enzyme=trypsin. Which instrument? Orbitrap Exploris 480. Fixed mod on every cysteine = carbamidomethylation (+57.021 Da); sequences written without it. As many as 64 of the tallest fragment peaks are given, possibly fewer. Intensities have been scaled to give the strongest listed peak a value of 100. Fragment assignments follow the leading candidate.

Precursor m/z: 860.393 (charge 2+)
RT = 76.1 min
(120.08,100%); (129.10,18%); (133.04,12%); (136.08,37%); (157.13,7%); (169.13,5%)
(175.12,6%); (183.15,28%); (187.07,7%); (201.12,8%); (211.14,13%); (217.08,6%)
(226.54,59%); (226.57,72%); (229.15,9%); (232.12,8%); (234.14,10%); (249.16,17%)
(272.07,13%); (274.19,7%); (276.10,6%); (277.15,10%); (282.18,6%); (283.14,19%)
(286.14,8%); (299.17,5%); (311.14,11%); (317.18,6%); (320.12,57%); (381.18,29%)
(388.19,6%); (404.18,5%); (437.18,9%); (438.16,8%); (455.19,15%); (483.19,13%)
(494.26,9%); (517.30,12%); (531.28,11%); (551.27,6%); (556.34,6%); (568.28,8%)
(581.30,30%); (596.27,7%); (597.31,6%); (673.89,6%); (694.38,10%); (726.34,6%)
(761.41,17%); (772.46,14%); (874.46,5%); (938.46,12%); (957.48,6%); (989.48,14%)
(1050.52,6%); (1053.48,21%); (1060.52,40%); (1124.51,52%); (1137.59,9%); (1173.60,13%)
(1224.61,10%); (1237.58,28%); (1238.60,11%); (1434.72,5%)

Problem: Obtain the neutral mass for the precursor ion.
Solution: A neutral mass of 1718.771 Da follows from (m/z − 1.00728) × 2.

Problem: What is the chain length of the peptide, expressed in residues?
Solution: Number of residues: 15.

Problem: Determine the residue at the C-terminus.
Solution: K, lysine.

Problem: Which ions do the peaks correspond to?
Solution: 234.14 y2 +SK | 381.18 y3 +M[+15.9949] | 494.26 y4 +I | 581.30 y5 +S | 694.38 y6 +I | 938.46 y8 +DE | 1053.48 y9 +D | 1124.51 y10 +A | 1237.58 y11 +L | 320.12 b3 +GDF | 483.19 b4 +Y | 596.27 b5 +L | 129.10 y1-H2O | 317.18 y3-CH4SO | 517.30 y5-CH4SO | 874.46 y8-CH4SO | 989.48 y9-CH4SO | 1173.60 y11-CH4SO | 455.19 a4 | 568.28 a5 | 187.07 internal AD | 201.12 internal IS | 249.16 internal YL-CO | 277.15 internal YL | 283.14 internal FY-CO | 311.14 internal FY | 120.08 imm(F) | 136.08 imm(Y)

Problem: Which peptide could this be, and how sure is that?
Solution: GDFYLADDEISIM[+15.9949]SK
Assignment confidence: 99%
Could also be: none